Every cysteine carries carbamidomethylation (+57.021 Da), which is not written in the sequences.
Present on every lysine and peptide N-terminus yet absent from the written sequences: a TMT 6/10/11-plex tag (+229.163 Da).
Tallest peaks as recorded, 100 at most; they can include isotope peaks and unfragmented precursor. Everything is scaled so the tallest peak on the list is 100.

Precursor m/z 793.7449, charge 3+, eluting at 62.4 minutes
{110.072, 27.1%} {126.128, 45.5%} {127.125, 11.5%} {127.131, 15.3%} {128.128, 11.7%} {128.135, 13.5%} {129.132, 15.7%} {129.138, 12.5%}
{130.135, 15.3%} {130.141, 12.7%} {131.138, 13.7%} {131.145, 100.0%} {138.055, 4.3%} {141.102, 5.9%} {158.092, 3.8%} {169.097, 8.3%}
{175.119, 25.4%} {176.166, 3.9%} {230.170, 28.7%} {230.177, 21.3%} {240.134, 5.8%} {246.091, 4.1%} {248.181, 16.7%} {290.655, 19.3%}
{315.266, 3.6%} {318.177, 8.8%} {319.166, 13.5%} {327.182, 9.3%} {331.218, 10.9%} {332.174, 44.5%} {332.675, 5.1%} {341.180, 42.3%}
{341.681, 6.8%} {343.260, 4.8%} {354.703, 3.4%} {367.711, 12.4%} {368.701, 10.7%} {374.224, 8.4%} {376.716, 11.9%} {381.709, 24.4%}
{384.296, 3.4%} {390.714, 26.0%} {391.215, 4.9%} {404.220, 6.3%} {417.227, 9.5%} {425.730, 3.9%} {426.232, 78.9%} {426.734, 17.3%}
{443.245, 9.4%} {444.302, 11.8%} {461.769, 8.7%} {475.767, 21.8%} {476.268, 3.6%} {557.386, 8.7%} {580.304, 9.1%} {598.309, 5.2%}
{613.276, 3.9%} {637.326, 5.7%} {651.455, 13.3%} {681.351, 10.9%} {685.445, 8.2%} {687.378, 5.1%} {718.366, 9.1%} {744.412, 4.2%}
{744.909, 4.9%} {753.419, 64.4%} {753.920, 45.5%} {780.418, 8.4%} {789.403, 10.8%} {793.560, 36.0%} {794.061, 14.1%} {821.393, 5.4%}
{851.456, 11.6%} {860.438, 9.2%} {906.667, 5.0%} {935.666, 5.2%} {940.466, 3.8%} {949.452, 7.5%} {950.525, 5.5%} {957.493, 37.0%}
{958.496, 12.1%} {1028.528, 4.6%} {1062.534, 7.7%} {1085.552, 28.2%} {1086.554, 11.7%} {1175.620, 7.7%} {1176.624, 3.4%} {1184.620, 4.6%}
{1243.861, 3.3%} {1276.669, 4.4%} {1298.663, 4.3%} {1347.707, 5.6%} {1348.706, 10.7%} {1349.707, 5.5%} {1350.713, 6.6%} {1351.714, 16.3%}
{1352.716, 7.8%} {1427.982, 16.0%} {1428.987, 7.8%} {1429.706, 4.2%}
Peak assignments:
175.12  y1+ +R
718.37  y7+
789.40  y8+ +A
860.44  y9+ +A
957.49  y10+ +P
1028.53  y11+ +A
1085.55  y12+ +G
1184.62  y13+ +V
1298.66  y14+ +N
1429.71  y15+ +M
374.22  b2+ +SG
443.25  b3+ +S[Dehydrated]
580.30  b4+ +H
290.66  b4++
681.35  b5+ +T
341.18  b5++
780.42  b6+ +V
390.71  b6++
851.46  b7+ +A
426.23  b7++
950.53  b8+ +V
475.77  b8++
598.31  b10++ +MN
158.09  y1-NH3+
940.47  y10-NH3+
332.17  b5-H2O++
381.71  b6-H2O++
417.23  b7-H2O++
1276.67  b11-H2O+
141.10  int AP-CO
169.10  int AP
240.13  int APA
246.09  int MN
110.07  immonium H
230.17  intact tag
126.13  reporter ion
127.13  reporter ion
127.13  reporter ion
128.13  reporter ion
128.14  reporter ion
129.13  reporter ion
129.14  reporter ion
130.14  reporter ion
130.14  reporter ion
131.14  reporter ion
131.15  reporter ion
332.68  b5-H2O++ iso1
341.68  b5++ iso1
391.22  b6++ iso1
426.73  b7++ iso1
476.27  b8++ iso1
958.50  y10+ iso1
1086.55  y12+ iso1
ID: SGS[Dehydrated]HTVAVMNVGAPAAGMNAAVR [80%]; S[Dehydrated]GSHTVAVMNVGAPAAGMNAAVR [5%]
Protein match: ATP-dependent 6-phosphofructokinase, muscle type (PFKM, P08237)
Residues: 398-420
Protein's organism: Homo sapiens
Observed mass: 2378.213 Da

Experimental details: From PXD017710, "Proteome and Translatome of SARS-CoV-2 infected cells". The analysed material came from Homo sapiens. Conditions of this sample: run type: fraction series; material: cells; fraction: 8. Protease used: trypsin. Acquisition: HCD on Q Exactive HF.